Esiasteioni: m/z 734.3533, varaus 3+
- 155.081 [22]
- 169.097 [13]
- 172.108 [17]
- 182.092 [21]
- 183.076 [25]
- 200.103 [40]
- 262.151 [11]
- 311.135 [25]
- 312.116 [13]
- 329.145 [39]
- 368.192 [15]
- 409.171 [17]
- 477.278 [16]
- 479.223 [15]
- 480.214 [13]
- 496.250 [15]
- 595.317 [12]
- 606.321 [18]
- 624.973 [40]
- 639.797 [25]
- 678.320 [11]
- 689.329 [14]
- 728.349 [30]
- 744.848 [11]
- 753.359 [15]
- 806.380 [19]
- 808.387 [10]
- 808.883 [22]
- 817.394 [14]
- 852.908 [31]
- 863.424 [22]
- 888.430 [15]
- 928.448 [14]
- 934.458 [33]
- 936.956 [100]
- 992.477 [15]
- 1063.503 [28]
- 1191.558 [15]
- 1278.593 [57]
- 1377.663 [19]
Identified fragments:
262.151  y2
477.278  y4
606.321  y5
863.424  y7
934.458  y8
1063.503  y9
1191.558  y10
1278.593  y11
639.797  y11++
1377.663  y12
689.329  y12++
753.359  y13++
817.394  y14++
852.908  y15++
888.430  y16++
936.956  y17++
624.973  y17+++
200.103  b2
329.145  b3
744.848  y13-NH3++
808.387  y14-H2O++
808.883  y14-NH3++
928.448  y17-NH3++
182.092  b2-H2O
183.076  b2-NH3
311.135  b3-H2O
312.116  b3-NH3
409.171  b4-NH3
479.223  b5-H2O
480.214  b5-NH3
678.320  b7-H2O
806.380  b8-H2O
992.477  b10-H2O
172.108  a2
728.349  precursor-H2O+++
169.097  internal-PA
368.192  internal-PAAQ
496.250  internal-PAAQQ
595.317  internal-PAAQQV
Candidate sequences:
* QAEPAAQQVSQEAQEESKSR (prob. 99%)
PTMs: none
Calculated mass: 2200.0356 Da
Explained intensity: 98%
Bond coverage: 15 of 19
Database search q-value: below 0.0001
Protein: Dihydrolipoyllysine-residue succinyltransferase component of 2-oxoglutarate dehydrogenase complex (BATR1942_08350, A0ABM5LXY8)
Position in protein: 102-121
Measured neutral mass: 2200.038 Da
Residues the ladder does not order: Q1-A2, Q14-E15, S17-K18, S19-R20

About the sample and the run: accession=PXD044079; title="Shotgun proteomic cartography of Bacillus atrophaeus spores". The origin of the sample is Bacillus atrophaeus ATCC 9372. Sample conditions: strain: ATCC 9372; material: spores; extract: SDS-PAGE single band, trypsin digest. Proteolysis was carried out with trypsin. Measurements were performed with Q Exactive HF as the instrument.